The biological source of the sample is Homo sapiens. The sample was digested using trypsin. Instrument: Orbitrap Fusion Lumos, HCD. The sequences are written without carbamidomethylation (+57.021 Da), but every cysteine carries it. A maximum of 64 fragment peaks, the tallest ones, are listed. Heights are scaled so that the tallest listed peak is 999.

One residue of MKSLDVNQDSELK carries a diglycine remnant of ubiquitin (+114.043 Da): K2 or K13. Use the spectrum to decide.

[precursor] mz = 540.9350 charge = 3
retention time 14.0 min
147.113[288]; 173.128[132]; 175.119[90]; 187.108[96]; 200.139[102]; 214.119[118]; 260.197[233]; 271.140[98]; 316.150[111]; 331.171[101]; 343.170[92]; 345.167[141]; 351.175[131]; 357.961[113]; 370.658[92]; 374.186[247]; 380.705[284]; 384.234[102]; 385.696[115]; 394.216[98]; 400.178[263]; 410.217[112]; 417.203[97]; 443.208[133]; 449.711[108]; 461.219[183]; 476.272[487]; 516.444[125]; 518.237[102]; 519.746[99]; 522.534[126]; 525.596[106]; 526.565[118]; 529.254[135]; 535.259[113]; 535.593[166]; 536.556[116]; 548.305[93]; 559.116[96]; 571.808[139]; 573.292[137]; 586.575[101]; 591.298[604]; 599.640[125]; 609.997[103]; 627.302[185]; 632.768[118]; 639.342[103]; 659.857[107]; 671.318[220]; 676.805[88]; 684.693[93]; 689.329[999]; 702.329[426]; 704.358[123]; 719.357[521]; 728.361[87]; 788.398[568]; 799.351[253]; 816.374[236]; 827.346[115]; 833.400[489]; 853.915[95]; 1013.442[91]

The modified residue is K2: MK(+114.04)SLDVNQDSELK. Agreement with y5 at 591.298, b5 at 689.329 and y6 at 719.357 is found for K2 but not for K13.

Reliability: 99%
Labelled peaks: y1 at 147.113, int. VN at 214.119, y2 at 260.197, int. SLD at 316.150, b5++ at 345.167, y6-H2O++ at 351.175, b2 at 374.186, b6-H2O++ at 385.696, y7++ at 417.203, b3-H2O at 443.208, b3 at 461.219, y4 at 476.272, precursor-NH3+++ at 535.259, precursor-NH3+++ iso1 at 535.593, y5-H2O at 573.292, y5 at 591.298, b5-H2O at 671.318, b5 at 689.329, y6-NH3 at 702.329, y6 at 719.357, b6 at 788.398, y7-NH3 at 816.374, y7 at 833.400